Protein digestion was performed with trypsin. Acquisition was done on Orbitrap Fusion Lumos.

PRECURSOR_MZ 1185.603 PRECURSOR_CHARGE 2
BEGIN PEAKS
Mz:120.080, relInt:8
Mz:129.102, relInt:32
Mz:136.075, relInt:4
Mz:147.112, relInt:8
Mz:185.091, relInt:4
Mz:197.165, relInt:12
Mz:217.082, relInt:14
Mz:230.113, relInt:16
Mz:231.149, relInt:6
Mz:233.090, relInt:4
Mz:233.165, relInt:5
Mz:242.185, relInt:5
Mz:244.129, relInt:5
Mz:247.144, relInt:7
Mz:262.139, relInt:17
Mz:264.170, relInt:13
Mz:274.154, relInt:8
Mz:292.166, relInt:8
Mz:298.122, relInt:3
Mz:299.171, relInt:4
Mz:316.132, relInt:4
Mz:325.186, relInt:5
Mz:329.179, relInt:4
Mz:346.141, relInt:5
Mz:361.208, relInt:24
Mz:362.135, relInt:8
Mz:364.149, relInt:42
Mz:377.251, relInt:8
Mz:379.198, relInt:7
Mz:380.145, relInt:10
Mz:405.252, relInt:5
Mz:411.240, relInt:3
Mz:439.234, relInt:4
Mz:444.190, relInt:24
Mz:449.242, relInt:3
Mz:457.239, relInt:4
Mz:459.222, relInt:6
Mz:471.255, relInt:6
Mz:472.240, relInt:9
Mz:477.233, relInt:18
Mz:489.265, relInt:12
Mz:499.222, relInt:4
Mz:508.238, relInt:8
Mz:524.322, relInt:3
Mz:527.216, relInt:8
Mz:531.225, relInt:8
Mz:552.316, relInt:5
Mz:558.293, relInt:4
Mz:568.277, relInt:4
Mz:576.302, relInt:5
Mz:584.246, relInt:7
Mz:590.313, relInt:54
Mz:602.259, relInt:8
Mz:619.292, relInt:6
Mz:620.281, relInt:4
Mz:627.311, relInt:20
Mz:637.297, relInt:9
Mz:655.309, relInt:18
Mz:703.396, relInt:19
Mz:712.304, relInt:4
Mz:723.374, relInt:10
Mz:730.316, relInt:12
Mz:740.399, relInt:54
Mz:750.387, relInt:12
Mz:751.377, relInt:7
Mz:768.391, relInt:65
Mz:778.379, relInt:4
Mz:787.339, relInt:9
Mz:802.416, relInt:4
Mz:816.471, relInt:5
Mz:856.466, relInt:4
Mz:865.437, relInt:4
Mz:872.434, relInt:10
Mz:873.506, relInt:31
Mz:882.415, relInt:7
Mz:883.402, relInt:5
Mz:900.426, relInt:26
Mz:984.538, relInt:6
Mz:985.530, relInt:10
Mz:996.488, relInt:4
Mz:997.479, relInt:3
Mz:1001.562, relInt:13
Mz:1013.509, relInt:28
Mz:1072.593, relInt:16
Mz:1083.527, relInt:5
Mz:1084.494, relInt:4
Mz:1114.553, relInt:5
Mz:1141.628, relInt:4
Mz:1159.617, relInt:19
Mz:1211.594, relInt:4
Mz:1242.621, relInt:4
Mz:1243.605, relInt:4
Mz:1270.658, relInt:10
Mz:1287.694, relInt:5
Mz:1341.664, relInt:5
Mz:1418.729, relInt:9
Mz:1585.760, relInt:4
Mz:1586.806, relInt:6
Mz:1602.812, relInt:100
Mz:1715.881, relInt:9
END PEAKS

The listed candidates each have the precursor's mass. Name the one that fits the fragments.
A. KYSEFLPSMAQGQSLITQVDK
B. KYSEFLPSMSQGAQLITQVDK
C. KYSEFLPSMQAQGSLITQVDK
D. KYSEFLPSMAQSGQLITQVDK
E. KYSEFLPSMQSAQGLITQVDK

E. Series b and y, matched ions: 18 for A, 19 for B, 20 for C, 19 for D and 22 for E.

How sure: 99%
Fragment ions: 120.080 = imm. F | 129.102 = y1-H2O | 136.075 = imm. Y | 147.112 = y1 | 185.091 = internal PS | 217.082 = internal SE | 230.113 = internal TQ | 244.129 = y2-H2O | 262.139 = y2 | 264.170 = a2 | 274.154 = b2-H2O | 292.166 = b2 | 298.122 = internal PSM-H2O | 299.171 = internal QGL | 316.132 = internal PSM | 329.179 = internal TQV | 346.141 = internal SEF-H2O | 361.208 = y3 | 362.135 = internal YSE-H2O | 364.149 = internal SEF | 379.198 = b3 | 380.145 = internal YSE | 444.190 = internal PSMQ | 471.255 = y4-H2O | 472.240 = y4-NH3 | 477.233 = internal SEFL | 489.265 = y4 | 508.238 = b4 | 527.216 = internal YSEF | 531.225 = internal PSMQS | 590.313 = y5 | 602.259 = internal PSMQSA | 627.311 = a5 | 637.297 = b5-H2O | 655.309 = b5 | 703.396 = y6 | 740.399 = a6 | 750.387 = b6-H2O | 751.377 = b6-NH3 | 768.391 = b6 | 816.471 = y7 | 856.466 = y8-NH3 | 865.437 = b7 | 873.506 = y8 | 984.538 = y9-NH3 | 996.488 = b18-H2O++ | 1001.562 = y9 | 1072.593 = y10 | 1083.527 = b9 | 1141.628 = y11-H2O | 1159.617 = y11 | 1270.658 = y12-NH3 | 1287.694 = y12 | 1418.729 = y13 | 1602.812 = y15 | 1715.881 = y16